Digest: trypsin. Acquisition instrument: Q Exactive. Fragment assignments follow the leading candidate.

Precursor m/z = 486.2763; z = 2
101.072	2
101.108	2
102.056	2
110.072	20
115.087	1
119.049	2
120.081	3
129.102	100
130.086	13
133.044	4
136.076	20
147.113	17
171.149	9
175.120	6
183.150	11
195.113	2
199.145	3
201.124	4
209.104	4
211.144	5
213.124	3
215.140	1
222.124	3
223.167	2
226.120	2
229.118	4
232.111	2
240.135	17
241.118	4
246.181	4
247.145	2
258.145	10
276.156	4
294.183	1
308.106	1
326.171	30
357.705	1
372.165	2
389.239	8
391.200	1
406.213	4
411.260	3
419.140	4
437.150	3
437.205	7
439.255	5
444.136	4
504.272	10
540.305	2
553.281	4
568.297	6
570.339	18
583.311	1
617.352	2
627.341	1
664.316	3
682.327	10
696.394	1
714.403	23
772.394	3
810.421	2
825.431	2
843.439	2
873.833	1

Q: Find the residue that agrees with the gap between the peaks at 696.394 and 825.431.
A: That is a gap of 129.037, so it matches glutamate (E) (residue mass 129.043).

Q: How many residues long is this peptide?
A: Length: 8 residues.

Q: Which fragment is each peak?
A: 101.108 a1, 102.056 imm. E, 129.102 y1-H2O, 130.086 y1-NH3, 147.113 y1, 240.135 b2-H2O, 241.118 b2-NH3, 258.145 b2, 276.156 y2, 326.171 internal PID, 357.705 y6++, 389.239 y3, 439.255 internal PIDL, 504.272 y4, 568.297 internal PIDLE, 583.311 b5, 617.352 y5, 696.394 b6, 714.403 y6, 825.431 b7, 843.439 y7

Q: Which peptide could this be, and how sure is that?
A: KEPIDLEK
Reliability: 0.99

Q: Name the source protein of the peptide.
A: Hemolysin C (tlyC, D4P4N3, Treponema sp.), residues 40 to 47 (not unique: other genes encoding it, 1).

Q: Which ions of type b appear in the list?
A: b2, b5, b6 and b7.